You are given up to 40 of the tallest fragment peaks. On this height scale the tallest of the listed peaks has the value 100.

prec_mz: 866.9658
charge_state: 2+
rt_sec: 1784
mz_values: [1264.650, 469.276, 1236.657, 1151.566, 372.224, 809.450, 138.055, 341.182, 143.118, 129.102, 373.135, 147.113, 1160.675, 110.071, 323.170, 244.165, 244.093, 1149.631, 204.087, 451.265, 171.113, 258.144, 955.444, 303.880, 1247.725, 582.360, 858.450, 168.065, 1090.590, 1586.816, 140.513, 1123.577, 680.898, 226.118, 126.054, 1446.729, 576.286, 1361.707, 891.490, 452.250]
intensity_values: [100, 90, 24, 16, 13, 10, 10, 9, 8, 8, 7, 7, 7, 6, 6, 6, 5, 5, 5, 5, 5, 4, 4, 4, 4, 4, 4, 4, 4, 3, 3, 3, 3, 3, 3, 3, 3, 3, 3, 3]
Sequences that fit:
1. DQELSPREPVLPPQK | confident
Chemical formula: C76H125N21O25 | Monoisotopic mass: 1731.9155 Da | Precursor mass error: +0.9 ppm | Bond coverage: 9 of 14 | From protein: NADH dehydrogenase [ubiquinone] 1 beta subcomplex subunit 6 (NDUFB6, O95139)
Ions assigned: 129.10 y1-H2O, 147.11 y1, 226.12 internal PQ, 244.09 b2, 258.14 y2-NH3, 323.17 internal PPQ, 372.22 y3, 373.14 b3, 451.27 y4-H2O, 452.25 y4-NH3, 469.28 y4, 576.29 b10(2+), 582.36 y5, 680.90 y12(2+), 809.45 y14(2+), 858.45 precursor-NH3(2+), 955.44 b8, 1123.58 a10, 1151.57 b10, 1160.68 y10, 1236.66 a11, 1264.65 b11, 1361.71 b12, 1586.82 b14

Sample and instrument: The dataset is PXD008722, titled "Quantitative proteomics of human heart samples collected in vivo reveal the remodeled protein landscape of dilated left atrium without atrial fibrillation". The origin of the sample is Homo sapiens. Sample conditions: material: right atrium biopsy; clinical group: mitral valve regurgitation; fraction: 8. Protein digestion was performed with trypsin. The mass spectrometer used was Q Exactive, with HCD as the fragmentation method.